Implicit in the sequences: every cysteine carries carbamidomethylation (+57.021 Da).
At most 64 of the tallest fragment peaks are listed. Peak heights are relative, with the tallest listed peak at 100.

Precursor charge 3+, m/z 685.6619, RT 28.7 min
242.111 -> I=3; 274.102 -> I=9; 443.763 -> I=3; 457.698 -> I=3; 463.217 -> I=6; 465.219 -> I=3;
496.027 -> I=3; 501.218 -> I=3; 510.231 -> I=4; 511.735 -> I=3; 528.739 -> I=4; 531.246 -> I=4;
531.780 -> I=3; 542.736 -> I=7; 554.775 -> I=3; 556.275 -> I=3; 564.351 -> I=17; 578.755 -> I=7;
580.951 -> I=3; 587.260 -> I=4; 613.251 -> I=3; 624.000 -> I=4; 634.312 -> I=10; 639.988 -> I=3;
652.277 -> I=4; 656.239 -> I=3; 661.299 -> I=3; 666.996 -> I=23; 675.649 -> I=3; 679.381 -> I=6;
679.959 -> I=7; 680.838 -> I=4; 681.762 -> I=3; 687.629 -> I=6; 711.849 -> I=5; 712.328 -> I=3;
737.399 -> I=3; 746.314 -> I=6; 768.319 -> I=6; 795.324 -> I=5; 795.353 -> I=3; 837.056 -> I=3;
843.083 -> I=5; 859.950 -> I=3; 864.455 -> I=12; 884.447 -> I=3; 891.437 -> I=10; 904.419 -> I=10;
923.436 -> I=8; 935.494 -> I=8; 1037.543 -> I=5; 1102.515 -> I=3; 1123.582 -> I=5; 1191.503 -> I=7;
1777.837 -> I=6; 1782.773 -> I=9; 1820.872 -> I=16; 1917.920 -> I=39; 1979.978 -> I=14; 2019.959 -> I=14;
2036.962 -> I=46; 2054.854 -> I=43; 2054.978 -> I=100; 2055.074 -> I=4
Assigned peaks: 564.351 (y4); 679.381 (y5); 864.455 (y8); 935.494 (y9); 1123.582 (y11); 1820.872 (y17); 1917.920 (y18); 795.353 (b7); 510.231 (b9^2+); 1191.503 (b11); 746.314 (b15^2+); 457.698 (b8-H2O^2+); 501.218 (b9-H2O^2+); 587.260 (b11-H2O^2+); 2054.978 (precursor)
Leading candidate: HPAITDCHSTAGAGDYLLR (0.99)
Chemical formula: C87H135N27O29S
Theoretical neutral mass: 2053.9640 Da
Precursor error: -0.0 ppm
Matched intensity: 40%
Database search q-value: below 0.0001
Residues whose order the peaks leave open: A3-C7, G12-G14, Y16-R19

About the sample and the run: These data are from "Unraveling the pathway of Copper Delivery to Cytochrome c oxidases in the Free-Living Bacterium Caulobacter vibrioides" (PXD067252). The sample comes from Caulobacter vibrioides NA1000. Sample details: strain: NA1000; material: whole cells. Protease used: trypsin. The instrument in this experiment was timsTOF Pro.